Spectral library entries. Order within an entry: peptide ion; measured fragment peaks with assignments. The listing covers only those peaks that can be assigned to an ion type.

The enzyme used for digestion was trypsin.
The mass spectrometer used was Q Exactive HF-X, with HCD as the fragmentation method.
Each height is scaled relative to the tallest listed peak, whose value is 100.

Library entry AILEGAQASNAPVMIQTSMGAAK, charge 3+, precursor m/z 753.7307
* [104.055 61] (imm. M)
* [129.104 28] (y(1)-H2O)
* [147.115 25] (y(1))
* [157.136 68] (a(2))
* [185.131 75] (b(2))
* [200.142 37] (y(2)-H2O)
* [218.154 24] (y(2))
* [298.216 33] (b(3))
* [328.173 29] (internal PVM)
* [346.215 27] (y(4))
* [477.253 26] (y(5))
* [564.289 42] (y(6))
* [617.327 36] (y(12) 2+)
* [665.337 86] (y(7))
* [683.379 22] (b(7))
* [776.372 40] (y(8)-NH3)
* [793.397 100] (y(8))
* [906.484 75] (y(9))
* [1019.513 41] (y(10)-H2O)
* [1026.535 82] (b(11))
* [1037.524 73] (y(10))
* [1222.648 22] (b(13))
* [1233.645 76] (y(12))
Match probability: 0.99

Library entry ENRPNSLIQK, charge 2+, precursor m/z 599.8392
* [101.073 45] (imm. Q)
* [129.104 73] (y(1)-H2O)
* [130.088 32] (y(1)-NH3)
* [147.115 64] (y(1))
* [257.165 41] (y(2)-H2O)
* [258.148 72] (y(2)-NH3)
* [275.175 42] (y(2))
* [388.259 14] (y(3))
* [400.198 12] (b(3))
* [406.212 14] (b(7) 2+)
* [535.316 25] (y(9) 2+)
* [591.331 58] (precursor-NH3 2+)
* [799.482 12] (y(7))
* [811.417 64] (b(7))
* [896.508 34] (a(8))
* [924.503 100] (b(8))
* [1052.567 41] (b(9))
Match probability: 0.99

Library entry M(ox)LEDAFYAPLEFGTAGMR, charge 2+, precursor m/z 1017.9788
* [120.083 5] (imm. F)
* [136.077 6] (imm. Y)
* [175.121 5] (y(1))
* [197.131 5] (b(2)-CH4SO)
* [233.135 26] (a(2))
* [261.130 28] (b(2))
* [316.118 3] (internal EDA)
* [326.174 5] (b(3)-CH4SO)
* [363.182 6] (y(3))
* [390.174 20] (b(3))
* [429.204 3] (internal LEDA)
* [434.223 4] (y(4))
* [441.204 5] (b(4)-CH4SO)
* [487.186 2] (b(4)-H2O)
* [505.202 18] (b(4))
* [512.242 7] (b(5)-CH4SO)
* [548.244 7] (a(5))
* [558.225 4] (b(5)-H2O)
* [576.240 17] (b(5))
* [659.310 7] (b(6)-CH4SO)
* [705.298 3] (b(6)-H2O)
* [723.310 9] (b(6))
* [739.365 16] (y(7))
* [822.375 4] (b(7)-CH4SO)
* [886.370 5] (b(7))
* [893.410 5] (b(8)-CH4SO)
* [957.412 4] (b(8))
* [1061.529 3] (y(10)-NH3)
* [1078.548 100] (y(10))
* [1149.587 57] (y(11))
* [1312.652 46] (y(12))
* [1459.724 22] (y(13))
* [1530.765 8] (y(14))
* [1645.787 8] (y(15))
* [1774.829 3] (y(16))
Match probability: 0.99